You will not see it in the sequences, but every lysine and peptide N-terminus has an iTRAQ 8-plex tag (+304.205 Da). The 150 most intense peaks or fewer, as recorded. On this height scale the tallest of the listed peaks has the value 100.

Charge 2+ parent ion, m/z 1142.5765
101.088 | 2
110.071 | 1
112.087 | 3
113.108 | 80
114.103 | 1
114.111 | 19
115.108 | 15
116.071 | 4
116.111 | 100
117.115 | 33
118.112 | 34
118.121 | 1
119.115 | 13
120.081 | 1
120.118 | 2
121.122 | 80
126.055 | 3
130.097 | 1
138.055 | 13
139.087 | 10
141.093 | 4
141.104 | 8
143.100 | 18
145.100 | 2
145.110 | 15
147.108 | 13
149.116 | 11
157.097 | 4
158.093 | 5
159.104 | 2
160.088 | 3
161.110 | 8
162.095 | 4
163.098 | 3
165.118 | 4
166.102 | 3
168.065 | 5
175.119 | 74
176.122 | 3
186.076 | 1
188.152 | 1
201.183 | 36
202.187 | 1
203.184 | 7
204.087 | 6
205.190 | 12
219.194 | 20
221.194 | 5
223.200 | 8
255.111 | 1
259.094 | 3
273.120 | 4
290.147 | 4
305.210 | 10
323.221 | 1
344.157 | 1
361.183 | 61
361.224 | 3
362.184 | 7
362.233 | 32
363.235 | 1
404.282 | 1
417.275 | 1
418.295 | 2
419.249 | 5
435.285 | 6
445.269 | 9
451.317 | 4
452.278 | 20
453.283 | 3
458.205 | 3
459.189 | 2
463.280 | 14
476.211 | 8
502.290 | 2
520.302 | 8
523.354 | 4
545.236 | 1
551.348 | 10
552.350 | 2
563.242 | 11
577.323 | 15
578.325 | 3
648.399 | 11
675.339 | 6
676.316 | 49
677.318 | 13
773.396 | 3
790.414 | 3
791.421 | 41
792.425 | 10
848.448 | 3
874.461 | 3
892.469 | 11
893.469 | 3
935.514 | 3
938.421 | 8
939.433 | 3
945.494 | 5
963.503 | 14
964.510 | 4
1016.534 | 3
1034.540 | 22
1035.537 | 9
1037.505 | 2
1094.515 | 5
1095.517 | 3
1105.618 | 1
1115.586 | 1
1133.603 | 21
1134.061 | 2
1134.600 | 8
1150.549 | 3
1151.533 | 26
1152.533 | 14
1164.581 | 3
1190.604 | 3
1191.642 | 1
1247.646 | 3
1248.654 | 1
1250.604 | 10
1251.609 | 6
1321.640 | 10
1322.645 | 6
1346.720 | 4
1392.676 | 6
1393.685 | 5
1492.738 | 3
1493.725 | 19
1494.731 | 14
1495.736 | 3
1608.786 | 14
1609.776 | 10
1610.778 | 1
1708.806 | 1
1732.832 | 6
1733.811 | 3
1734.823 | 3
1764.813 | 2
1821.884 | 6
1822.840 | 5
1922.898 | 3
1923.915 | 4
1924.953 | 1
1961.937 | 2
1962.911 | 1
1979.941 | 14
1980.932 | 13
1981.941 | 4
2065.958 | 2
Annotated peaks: 116.11 = reporter ion | 113.11 = reporter ion | 121.12 = reporter ion | 175.12 = y1 | 361.18 = y3 | 791.42 = b6 | 118.11 = reporter ion | 117.12 = reporter ion | 362.23 = b1 | 1151.53 = y11 | 1034.54 = b9 | 1133.60 = b10 | 1493.73 = y15 | 114.11 = reporter ion | 577.32 = b4 | 115.11 = reporter ion | 963.50 = b8 | 1152.53 = y11 isotope | 1494.73 = y15 isotope | 463.28 = b2 | 119.12 = reporter ion | 892.47 = b7 | 563.24 = y5 | 305.21 = cleaved tag | 792.43 = b6 isotope | 1321.64 = y13 | 1250.60 = y12 | 445.27 = b2-H2O | 1035.54 = b9 isotope | 520.30 = b3 | 938.42 = y8 | 476.21 = y4 | 1134.60 = b10 isotope | 362.18 = y3 isotope | 1821.88 = y19 | 1251.61 = y12 isotope | 435.29 = a2 | 1392.68 = y14 | 1322.65 = y13 isotope | 158.09 = y1-NH3 | 1094.52 = y10 | 1393.69 = y14 isotope | 945.49 = b8-H2O | 290.15 = y2 | 1923.92 = y20 isotope | 964.51 = b8 isotope | 1346.72 = b13 | 273.12 = y2-NH3 | 157.10 = int GV | 874.46 = b7-H2O | 176.12 = y1 isotope | 1495.74 = y15 2nd isotope | 458.21 = y4-H2O | 1247.65 = b12 | 112.09 = imm. R-NH3 | 1095.52 = y10 isotope | 1016.53 = b9-H2O | 578.33 = b4 isotope | 939.43 = y8 isotope | 1922.90 = y20 | 893.47 = b7 isotope | 935.51 = a8 | 459.19 = y4-NH3 | 1134.06 = parent-NH3 2+ | 502.29 = b3-H2O | 120.12 = reporter ion | 1248.65 = b12 isotope | 1115.59 = b10-H2O | 363.24 = b1 isotope | 344.16 = y3-NH3 | 545.24 = y5-H2O | 118.12 = reporter ion | 114.10 = reporter ion | 1105.62 = a10
Candidate peptides:
  GTGGVDTAAVGGVFDISN[+0.9840]ADR (near certain, 99%)
Molecular formula: C89[13C]7H154N27[15N]O36
Calculated monoisotopic mass: 2283.1286 Da
Precursor mass error: +4.3 ppm
Share of listed intensity explained: 67%
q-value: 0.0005
Measured neutral mass: 2283.138 Da
Order taken from the database: V5-D6, F14-I16

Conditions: Sample origin: Acanthochromis polyacanthus. Proteolytic enzyme: trypsin. Spectra from Q Exactive HF.